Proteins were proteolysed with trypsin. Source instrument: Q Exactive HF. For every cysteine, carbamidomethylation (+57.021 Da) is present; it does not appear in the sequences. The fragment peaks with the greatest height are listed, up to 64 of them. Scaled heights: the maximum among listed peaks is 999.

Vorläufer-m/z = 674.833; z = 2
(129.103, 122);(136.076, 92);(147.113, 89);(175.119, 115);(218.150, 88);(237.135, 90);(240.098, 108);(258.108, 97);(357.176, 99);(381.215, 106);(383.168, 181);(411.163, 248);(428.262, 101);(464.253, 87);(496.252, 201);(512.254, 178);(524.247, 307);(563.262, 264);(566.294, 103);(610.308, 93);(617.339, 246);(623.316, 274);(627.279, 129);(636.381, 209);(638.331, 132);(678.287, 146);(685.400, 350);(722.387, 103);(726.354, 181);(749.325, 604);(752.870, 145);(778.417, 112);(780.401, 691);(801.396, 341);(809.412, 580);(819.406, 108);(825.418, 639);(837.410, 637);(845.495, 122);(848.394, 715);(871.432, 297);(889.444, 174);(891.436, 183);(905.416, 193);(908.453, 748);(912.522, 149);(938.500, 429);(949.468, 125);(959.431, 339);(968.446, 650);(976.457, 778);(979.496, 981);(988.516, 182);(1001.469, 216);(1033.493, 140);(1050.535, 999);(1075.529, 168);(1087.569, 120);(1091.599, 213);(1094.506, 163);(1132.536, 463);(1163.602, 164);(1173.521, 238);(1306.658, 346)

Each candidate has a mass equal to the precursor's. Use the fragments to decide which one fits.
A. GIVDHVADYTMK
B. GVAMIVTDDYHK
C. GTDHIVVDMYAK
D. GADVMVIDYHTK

Answer: C
b and y ions with a match: 1 for A, 1 for B, 14 for C and 2 for D.

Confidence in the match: high
Labelled peaks:
y1	147.113
y2	218.150
y3	381.215
y4	512.254
y5	627.279
y6	726.354
y7	825.418
y8	938.500
b4	411.163
b5	524.247
b6	623.316
b7	722.387
b8	837.410
b9	968.446
y1-H2O	129.103
b8-H2O	819.406
a4	383.168
a5	496.252
a8	809.412
Imm-Y	136.076
Likely interfering peptide: ALIAAQYSGAQVR/2 at m/z 674.37, with y1 175.119, y6 617.339, y7 780.401, y8 908.453, y9 979.496, y10 1050.535